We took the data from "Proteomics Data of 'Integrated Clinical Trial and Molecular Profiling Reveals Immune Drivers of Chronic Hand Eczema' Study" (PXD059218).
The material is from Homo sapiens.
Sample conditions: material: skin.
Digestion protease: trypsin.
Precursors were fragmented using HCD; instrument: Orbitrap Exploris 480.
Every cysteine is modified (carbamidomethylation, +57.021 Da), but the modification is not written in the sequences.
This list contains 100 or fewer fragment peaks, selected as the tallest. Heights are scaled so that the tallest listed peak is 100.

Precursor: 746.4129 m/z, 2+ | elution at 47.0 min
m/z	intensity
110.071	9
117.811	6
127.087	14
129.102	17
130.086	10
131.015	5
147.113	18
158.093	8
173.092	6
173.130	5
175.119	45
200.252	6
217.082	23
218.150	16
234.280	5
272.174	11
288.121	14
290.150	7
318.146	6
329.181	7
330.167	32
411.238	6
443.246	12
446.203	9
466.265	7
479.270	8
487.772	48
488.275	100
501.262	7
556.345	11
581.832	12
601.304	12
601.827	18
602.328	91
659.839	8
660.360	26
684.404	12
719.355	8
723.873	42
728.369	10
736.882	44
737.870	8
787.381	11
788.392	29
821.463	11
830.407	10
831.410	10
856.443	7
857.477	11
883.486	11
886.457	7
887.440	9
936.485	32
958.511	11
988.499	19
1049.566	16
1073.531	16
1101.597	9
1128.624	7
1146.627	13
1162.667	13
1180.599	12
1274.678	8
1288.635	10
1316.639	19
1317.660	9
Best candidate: SEILLDHGAPIQAK (confidence 99%)
Elemental formula: C66H110N18O21
Precursor error: +1.3 ppm
Bond coverage: 10 of 13
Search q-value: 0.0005
From protein: Ankyrin-1 (ANK1, P16157)
Position in protein: 288-301
Precursor neutral mass: 1490.811 Da
Termini: one end was not made by the enzyme
Peak labels: 147.113: y1 | 218.150: y2 | 684.404: y7 | 821.463: y8 | 411.238: y8++ | 1049.566: y10 | 1162.667: y11 | 581.832: y11++ | 217.082: b2 | 330.167: b3 | 443.246: b4 | 556.345: b5 | 936.485: b9 | 1146.627: b11 | 1274.678: b12 | 129.102: y1-H2O | 130.086: y1-NH3 | 329.181: y3-NH3 | 1128.624: b11-H2O | 110.071: imm. H